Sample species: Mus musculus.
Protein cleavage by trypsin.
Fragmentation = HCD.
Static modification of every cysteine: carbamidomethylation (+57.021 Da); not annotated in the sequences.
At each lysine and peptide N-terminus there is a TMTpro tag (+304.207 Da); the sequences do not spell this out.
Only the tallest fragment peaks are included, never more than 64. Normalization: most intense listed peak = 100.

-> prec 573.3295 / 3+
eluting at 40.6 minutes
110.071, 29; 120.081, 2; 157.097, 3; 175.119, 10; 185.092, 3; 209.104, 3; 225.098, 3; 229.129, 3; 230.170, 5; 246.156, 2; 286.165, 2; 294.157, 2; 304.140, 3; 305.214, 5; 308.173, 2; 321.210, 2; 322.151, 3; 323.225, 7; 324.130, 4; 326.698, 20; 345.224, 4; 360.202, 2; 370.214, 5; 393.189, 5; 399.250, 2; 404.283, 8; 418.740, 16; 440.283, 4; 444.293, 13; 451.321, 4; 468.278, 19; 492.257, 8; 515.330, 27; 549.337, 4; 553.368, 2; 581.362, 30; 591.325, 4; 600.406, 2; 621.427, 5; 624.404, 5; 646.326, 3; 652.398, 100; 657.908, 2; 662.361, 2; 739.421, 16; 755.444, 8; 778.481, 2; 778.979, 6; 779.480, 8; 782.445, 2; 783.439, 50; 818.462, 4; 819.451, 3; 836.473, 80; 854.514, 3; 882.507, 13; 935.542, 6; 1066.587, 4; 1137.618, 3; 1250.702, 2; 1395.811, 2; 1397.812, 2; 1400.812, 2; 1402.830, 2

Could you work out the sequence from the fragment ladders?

The precursor is at m/z 573.3295, its charge is 3+, and its neutral mass is 1716.967 Da.

y ladder as read from the C-terminus, with water plus a proton (19.018) as the base:
y1 175.119: +156.101 = R
y2 246.156: +71.037 = A
y3 345.224: +99.068 = V
y4 444.293: +99.069 = V
y5 515.330: +71.037 = A
y7 739.421: +224.091 = possibly H + S (order not shown)
y8 836.473: +97.052 = P
y9 935.542: +99.069 = V
y11 1137.618: +202.076 = possibly A + M, or D + S, or T + T (order not shown)
y12 1250.702: +113.084 = L/I
MH+ exceeds the last y ion by 467.27, corresponding to Y with the terminal +304.21

b series, read from the N-terminus, starting from a proton (1.007):
b1 468.278: +467.271 = Y with the terminal +304.21
b2 581.362: +113.084 = L/I
b3 652.398: +71.036 = A
b4 783.439: +131.041 = M
b5 882.507: +99.068 = V
b7 1066.587: +184.080 = possibly P + S (order not shown)

The complement of y 739.421 lies 87.03 from b 1066.587: S
The complement of y 515.330 lies 137.06 from b 1066.587: H

matched_peptide = YLAMVPSHAVVAR; calculated_mass = 1716.967 Da. Note that the steps do not separate L from I.

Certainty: high
Assignments:
mz,ion
175.119,y1
246.156,y2
345.224,y3
444.293,y4
515.330,y5
326.698,y6^2+
739.421,y7
370.214,y7^2+
836.473,y8
418.740,y8^2+
935.542,y9
1137.618,y11
1250.702,y12
468.278,b1
581.362,b2
652.398,b3
783.439,b4
882.507,b5
1066.587,b7
229.129,y2-NH3
818.462,y8-H2O
819.451,y8-NH3
440.283,a1
553.368,a2
624.404,a3
755.444,a4
854.514,a5
157.097,internal-PS-CO
185.092,internal-PS
209.104,internal-HA
225.098,internal-SH
304.140,internal-PSH-H2O
308.173,internal-HAV
322.151,internal-PSH
393.189,internal-PSHA
492.257,internal-PSHAV
591.325,internal-PSHAVV
110.071,immonium H
305.214,whole tag